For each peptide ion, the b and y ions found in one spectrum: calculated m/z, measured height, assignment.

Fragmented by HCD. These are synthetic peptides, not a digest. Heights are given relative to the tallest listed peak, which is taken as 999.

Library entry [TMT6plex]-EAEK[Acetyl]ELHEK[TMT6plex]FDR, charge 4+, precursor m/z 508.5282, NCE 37
175.119	350	y1
290.146	10	y2
354.196	340	y6(3+)
359.213	110	b1
365.203	100	b4(2+)
391.891	100	y7(3+)
397.740	180	y4(2+)
429.724	30	b5(2+)
430.250	200	b2
437.214	50	y3
462.261	509	y5(2+)
491.607	80	y9(3+)
530.790	999	y6(2+)
532.300	60	b9(3+)
554.795	40	b7(2+)
558.300	140	y11(3+)
559.292	310	b3
587.333	509	y7(2+)
619.317	60	b8(2+)
619.665	130	b11(3+)
651.854	300	y8(2+)
729.398	210	b4
736.907	70	y9(2+)
801.428	40	y10(2+)
836.946	50	y11(2+)
858.441	360	b5
923.515	10	y5
971.525	80	b6

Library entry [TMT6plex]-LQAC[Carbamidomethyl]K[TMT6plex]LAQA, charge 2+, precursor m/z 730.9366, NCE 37
218.114	40	y2
343.254	869	b1
471.313	619	b2
530.323	659	b5(2+)
542.350	250	b3
586.865	819	b6(2+)
622.383	999	b7(2+)
686.413	709	b8(2+)
702.381	190	b4
759.493	150	y5
919.523	200	y6
990.560	260	y7
1059.639	60	b5
1118.619	290	y8
1172.723	20	b6
1243.760	30	b7

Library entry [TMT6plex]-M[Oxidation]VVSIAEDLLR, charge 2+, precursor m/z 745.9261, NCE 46
175.119	999	y1
288.203	110	y2
377.206	130	b1
401.287	839	y3
476.274	50	b2
516.314	230	y4
575.342	50	b3
645.357	40	y5
662.374	80	b4
716.394	80	y6
775.459	30	b5
829.478	100	y7
846.496	10	b6
916.510	100	y8
1015.578	100	y9
1114.647	100	y10

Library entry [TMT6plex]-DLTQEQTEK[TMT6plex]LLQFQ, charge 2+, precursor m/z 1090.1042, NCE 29
147.076	40	y1
294.145	70	y2
345.197	180	b1
422.203	50	y3
458.281	120	b2
535.287	30	y4
559.329	100	b3
648.372	20	y5
687.387	80	b4
766.422	200	b9(2+)
816.430	120	b5
822.964	380	b10(2+)
879.506	549	b11(2+)
943.535	999	b12(2+)
944.489	80	b6
1005.629	70	y6
1017.070	609	b13(2+)
1045.536	40	b7
1134.672	30	y7
1174.579	50	b8
1235.720	50	y8
1363.778	40	y9
1492.821	30	y10
1531.837	20	b9
1620.879	20	y11
1758.005	20	b11
1835.011	10	y13